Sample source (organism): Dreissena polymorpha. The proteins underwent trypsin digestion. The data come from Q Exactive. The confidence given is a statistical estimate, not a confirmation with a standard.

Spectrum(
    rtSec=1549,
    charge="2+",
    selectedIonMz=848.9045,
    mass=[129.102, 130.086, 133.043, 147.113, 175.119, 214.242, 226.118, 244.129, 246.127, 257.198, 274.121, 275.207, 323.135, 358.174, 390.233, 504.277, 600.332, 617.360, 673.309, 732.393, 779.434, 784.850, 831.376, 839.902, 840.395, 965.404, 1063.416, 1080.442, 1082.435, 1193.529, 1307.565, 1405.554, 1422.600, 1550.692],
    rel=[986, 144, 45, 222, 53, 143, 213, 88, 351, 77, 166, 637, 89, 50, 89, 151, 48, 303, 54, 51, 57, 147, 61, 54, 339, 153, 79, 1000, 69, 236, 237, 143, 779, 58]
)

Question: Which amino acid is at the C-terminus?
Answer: Lysine, symbol K.

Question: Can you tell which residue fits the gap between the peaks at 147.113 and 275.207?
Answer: The peaks are 128.094 apart, matching lysine (K) with residue mass 128.095.

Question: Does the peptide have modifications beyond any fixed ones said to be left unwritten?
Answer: Yes. The peptide carries the following: carbamidomethylation on C1.

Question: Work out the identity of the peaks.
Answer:
147.113  y1 +K
275.207  y2 +K
390.233  y3 +D
504.277  y4 +N
617.360  y5 +I
732.393  y6 +D
274.121  b2 +C[+57.0215]L
673.309  b5 +QDR
965.404  b7 +YE
1080.442  b8 +D
1193.529  b9 +I
1307.565  b10 +N
1422.600  b11 +D
1550.692  b12 +K
129.102  y1-H2O
130.086  y1-NH3
257.198  y2-H2O
600.332  y5-NH3
1063.416  b8-NH3
1405.554  b11-NH3
133.043  a1
246.127  a2
839.902  prec-H2O^2
840.395  prec-NH3^2
244.129  DK internal
358.174  NDK internal

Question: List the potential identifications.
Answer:
1. C[+57.0215]LQDRYEDINDKK	near certain, 99%

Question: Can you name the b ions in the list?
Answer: b2, b5, b7, b8, b9, b10, b11 and b12.

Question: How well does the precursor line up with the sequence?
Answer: Calculated m/z: 848.9016; error: +3.4 ppm.

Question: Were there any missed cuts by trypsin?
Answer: 2: after R5 and K12.

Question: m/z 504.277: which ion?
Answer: m/z 504.277 corresponds to y4, i.e. the last 4 residues (NDKK), charge 1+.